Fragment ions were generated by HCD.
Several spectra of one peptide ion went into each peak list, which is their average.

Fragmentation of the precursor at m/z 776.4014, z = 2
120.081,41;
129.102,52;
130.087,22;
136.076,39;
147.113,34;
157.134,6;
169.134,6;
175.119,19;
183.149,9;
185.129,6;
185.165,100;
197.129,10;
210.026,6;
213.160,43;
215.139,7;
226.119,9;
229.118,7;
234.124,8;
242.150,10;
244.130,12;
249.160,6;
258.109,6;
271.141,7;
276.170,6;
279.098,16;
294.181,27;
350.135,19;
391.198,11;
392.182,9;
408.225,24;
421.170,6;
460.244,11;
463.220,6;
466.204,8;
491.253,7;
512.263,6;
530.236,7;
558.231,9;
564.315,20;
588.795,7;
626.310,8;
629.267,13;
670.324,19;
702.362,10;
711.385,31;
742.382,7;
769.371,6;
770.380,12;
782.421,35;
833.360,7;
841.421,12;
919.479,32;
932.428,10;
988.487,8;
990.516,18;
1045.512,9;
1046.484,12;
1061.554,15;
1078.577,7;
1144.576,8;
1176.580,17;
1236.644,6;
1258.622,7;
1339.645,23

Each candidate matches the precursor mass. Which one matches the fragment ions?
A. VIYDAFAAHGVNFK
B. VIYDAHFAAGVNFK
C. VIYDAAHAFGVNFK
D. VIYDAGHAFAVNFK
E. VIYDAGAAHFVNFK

C, namely VIYDAAHAFGVNFK. A count of matched b and y ions gives 16 for A, 16 for B, 22 for C, 14 for D and 14 for E.

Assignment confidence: very high
Interpreted peaks:
120.081	F immonium
129.102	y1-18
130.087	y1-17
136.076	Y immonium
147.113	y1
185.165	a2
213.160	b2
258.109	int. DAA
271.141	int. GVN
276.170	y2-18
279.098	int. YD
294.181	y2
350.135	int. YDA
391.198	y3-17
392.182	int. IYD
408.225	y3
421.170	int. YDAA
460.244	y8^2
463.220	int. IYDA
491.253	b4
564.315	y5
588.795	y11^2
670.324	y12^2
711.385	y6
742.382	a7
770.380	b7
782.421	y7
841.421	b8
919.479	y8
988.487	b9
990.516	y9
1045.512	b10
1061.554	y10
1144.576	b11
1176.580	y11
1258.622	b12
1339.645	y12